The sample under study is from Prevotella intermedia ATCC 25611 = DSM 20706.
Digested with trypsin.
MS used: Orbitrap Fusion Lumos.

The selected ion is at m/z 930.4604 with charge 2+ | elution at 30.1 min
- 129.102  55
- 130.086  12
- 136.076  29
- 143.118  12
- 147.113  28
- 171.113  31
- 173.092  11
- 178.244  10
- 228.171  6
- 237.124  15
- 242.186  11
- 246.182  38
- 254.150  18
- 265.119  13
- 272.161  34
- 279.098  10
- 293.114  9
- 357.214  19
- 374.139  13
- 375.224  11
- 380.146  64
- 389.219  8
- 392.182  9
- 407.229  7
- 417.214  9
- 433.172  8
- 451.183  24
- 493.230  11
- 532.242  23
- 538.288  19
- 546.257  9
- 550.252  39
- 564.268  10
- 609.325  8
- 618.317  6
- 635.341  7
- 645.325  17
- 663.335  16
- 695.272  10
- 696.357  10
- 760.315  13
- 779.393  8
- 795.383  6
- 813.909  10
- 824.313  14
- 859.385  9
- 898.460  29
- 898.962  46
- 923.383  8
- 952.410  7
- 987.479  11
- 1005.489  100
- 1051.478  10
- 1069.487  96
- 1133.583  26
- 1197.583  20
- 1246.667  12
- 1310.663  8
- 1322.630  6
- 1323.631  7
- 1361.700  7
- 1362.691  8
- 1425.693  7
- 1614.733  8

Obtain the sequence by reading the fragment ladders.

Given a precursor m/z of 930.4604 and a charge of 2+, the neutral mass equals 1858.906 Da.

We read the y series from the C-terminus, starting from water plus a proton (19.018):
y1 147.113: +128.095 = K
y2 246.182: +99.069 = V
y3 375.224: +129.042 = E
y4 538.288: +163.064 = Y
y5 609.325: +71.037 = A
y6 696.357: +87.032 = S
y(n) 1069.487: +373.130 = residues left unassigned
y(n) 1197.583: +128.096 = K
y(n) 1310.663: +113.080 = L/I
y(n) 1425.693: +115.030 = D
Last y -> MH+ (whole peptide): 434.22 = residues left unassigned

For the b series, read from the N-terminus and start from a proton (1.007):
b2 171.113: +170.106 = a gap, perhaps A + V, or G + L/I
b3 272.161: +101.048 = T
b5 550.252: +278.091 = a gap, perhaps D + Y, or F + M, or M + M(+15.99)
b6 663.335: +113.083 = L/I
b(n) 1322.630: +659.295 = residues left unassigned
b(n) 1614.733: +292.103 = a gap, perhaps E + Y
From the last b ion to the whole peptide (MH+ - H2O): 227.17 = a gap, perhaps K + V

Between the cleavages of b 272.161 and y 1425.693, by the precursor mass: 163.07 = Y

From these steps alone: {170.106}TYDLK{373.130}SAYEVK. I and L are not distinguished.

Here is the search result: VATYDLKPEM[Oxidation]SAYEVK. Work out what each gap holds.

170.106: VA, 170.106 by calculation
373.130: PEM[Oxidation], 373.131 by calculation
Total: 1858.902 Da calculated, 1858.906 Da from the precursor.

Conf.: 99%
Annotated peaks: 129.10: y1-H2O | 130.09: y1-NH3 | 136.08: immonium Y | 143.12: a2 | 147.11: y1 | 171.11: b2 | 173.09: AT internal | 228.17: y2-H2O | 237.12: TY-CO internal | 242.19: LK internal | 246.18: y2 | 254.15: b3-H2O | 265.12: TY internal | 272.16: b3 | 279.10: YD internal | 293.11: YE internal | 357.21: y3-H2O | 374.14: PEM[Oxidation] internal | 375.22: y3 | 380.15: TYD internal | 392.18: YDL internal | 417.21: b4-H2O | 451.18: ATYD internal | 493.23: TYDL internal | 532.24: b5-H2O | 538.29: y4 | 550.25: b5 | 609.33: y5 | 635.34: a6 | 645.33: b6-H2O | 663.34: b6 | 695.27: PEM[Oxidation]SAY internal | 696.36: y6 | 779.39: y7-CH4SO | 898.46: precursor-CH4SO²⁺ | 898.96: precursor-CH4SO²⁺ isotope | 1005.49: y9-CH4SO | 1051.48: y9-H2O | 1069.49: y9 | 1133.58: y10-CH4SO | 1197.58: y10 | 1246.67: y11-CH4SO | 1310.66: y11 | 1322.63: b12 | 1323.63: b12 isotope | 1361.70: y12-CH4SO | 1425.69: y12 | 1614.73: b14